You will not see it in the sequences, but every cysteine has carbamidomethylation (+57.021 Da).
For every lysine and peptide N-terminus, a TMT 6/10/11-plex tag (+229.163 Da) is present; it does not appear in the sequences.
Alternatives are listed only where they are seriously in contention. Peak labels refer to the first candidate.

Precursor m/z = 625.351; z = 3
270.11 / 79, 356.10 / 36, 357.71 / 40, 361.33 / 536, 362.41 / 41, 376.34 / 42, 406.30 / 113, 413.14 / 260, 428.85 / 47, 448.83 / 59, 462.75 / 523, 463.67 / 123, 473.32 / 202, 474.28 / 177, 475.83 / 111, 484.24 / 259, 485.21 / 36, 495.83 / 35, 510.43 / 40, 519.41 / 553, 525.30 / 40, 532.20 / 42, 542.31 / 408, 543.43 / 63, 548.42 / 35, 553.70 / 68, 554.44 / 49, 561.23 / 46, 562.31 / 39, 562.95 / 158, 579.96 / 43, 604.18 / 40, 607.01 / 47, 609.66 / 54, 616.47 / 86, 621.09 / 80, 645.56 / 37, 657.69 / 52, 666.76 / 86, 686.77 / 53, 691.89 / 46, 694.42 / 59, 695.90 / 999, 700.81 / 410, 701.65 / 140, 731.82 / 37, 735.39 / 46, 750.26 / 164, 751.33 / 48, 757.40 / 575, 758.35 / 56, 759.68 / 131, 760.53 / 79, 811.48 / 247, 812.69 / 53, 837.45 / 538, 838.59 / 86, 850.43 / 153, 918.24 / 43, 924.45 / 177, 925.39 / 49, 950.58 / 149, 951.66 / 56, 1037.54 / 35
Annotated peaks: 361.33 is y2, 362.41 is y2 isotope, 406.30 is b6(2+), 462.75 is b7(2+), 475.83 is y7(2+), 519.41 is b8(2+), 525.30 is b3-17, 542.31 is b3, 543.43 is b3 isotope, 562.95 is b9(2+), 666.76 is y11(2+), 700.81 is b11(2+), 750.26 is y5, 751.33 is y5 isotope, 757.40 is b12(2+), 811.48 is b6, 837.45 is y6, 838.59 is y6 isotope, 850.43 is b13(2+), 924.45 is b7, 925.39 is b7 isotope, 950.58 is y7, 951.66 is y7 isotope, 1037.54 is b8
ID: AQIPGDILSEFLWR
P(correct): 0.99
Backbone bonds with an ion: 8 of 13; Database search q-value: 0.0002; Source protein: Uncharacterized protein (PAPYR_4337, A0ABQ8UMB5); Taxon: Paratrimastix pyriformis; Neutral mass: 1873.031 Da

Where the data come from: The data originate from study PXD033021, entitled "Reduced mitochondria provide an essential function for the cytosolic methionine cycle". The analysed material came from Paratrimastix pyriformis. Sample conditions: material: cells; tmt channels: differential centrifugation subcellular fractions (LOPIT). Peptides were produced with trypsin as the protease. Setup: Orbitrap Fusion, CID. Fragments were measured at unit resolution, so match them within 0.5 m/z.